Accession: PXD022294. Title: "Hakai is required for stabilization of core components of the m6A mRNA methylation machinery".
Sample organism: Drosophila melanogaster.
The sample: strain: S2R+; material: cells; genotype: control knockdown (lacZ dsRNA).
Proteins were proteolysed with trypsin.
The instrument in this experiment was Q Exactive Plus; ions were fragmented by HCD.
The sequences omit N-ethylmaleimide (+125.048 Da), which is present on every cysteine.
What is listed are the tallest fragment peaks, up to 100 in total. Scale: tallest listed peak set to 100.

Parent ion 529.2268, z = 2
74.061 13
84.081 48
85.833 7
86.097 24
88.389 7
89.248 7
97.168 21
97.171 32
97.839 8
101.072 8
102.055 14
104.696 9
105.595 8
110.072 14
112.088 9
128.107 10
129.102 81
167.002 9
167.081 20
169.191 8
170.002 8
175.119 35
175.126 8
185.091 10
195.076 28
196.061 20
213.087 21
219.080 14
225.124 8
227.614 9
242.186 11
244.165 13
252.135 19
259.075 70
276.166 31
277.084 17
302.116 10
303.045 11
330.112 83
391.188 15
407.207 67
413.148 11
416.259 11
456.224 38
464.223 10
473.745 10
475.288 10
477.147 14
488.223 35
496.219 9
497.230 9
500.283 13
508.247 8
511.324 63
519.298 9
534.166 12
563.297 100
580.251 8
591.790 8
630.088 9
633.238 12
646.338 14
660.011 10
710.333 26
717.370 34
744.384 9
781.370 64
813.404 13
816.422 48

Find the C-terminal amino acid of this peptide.
R = arginine.

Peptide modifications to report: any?
Yes, list oxidation on M2 and oxidation on M4.

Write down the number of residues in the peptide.
The peptide is 9 residues long.

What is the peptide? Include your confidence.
{"EM(ox)AM(ox)GVMTR": 0.99}

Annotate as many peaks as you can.
74.06 → T immonium
102.06 → a1
112.09 → R-NH3 immonium
175.12 → y1
213.09 → b2-CH4SO
259.08 → b2-H2O
276.17 → y2
277.08 → b2
330.11 → b3-H2O
391.19 → y7^2
407.21 → y3
477.15 → b4-H2O
497.23 → p-CH4SO^2
534.17 → b5-H2O
563.30 → y5
633.24 → b6-H2O
646.34 → y6-CH4SO
710.33 → y6
717.37 → y7-CH4SO
781.37 → y7